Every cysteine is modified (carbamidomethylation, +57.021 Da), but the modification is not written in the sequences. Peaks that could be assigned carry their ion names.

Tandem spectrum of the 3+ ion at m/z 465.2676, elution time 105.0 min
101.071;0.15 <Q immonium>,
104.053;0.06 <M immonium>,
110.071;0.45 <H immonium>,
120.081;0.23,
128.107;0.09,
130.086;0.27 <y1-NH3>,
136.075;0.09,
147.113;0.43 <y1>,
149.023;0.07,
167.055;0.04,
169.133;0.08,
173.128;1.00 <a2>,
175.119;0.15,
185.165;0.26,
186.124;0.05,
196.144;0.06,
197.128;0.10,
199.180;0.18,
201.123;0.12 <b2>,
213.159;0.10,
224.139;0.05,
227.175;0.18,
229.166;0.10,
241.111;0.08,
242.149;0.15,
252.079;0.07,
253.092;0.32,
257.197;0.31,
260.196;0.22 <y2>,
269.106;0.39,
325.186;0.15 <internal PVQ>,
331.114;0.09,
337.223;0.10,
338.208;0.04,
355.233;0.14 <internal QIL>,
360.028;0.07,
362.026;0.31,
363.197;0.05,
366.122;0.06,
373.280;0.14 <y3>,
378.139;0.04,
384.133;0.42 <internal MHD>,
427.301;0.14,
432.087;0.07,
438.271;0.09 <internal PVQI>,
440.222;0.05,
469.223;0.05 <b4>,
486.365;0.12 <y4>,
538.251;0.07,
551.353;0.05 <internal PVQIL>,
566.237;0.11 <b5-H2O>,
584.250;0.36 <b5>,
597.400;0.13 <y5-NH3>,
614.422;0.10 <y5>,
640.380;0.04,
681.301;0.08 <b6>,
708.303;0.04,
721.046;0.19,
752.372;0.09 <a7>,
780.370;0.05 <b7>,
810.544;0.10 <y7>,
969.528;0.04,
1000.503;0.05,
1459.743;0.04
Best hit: SIMHDPVQILIK
How sure: 99%
Modified residues: none | Mass error: +0.8 ppm | Share of listed intensity explained: 51% | Backbone bonds with an ion: 9 of 11 | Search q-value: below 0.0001 | Measured neutral mass: 1392.781 Da

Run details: Sample origin: Schistosoma mansoni. Experimental condition: material: male posterior third (back end); time: adult, 45 days after mouse infection; sex: male. Protease for the digest: trypsin.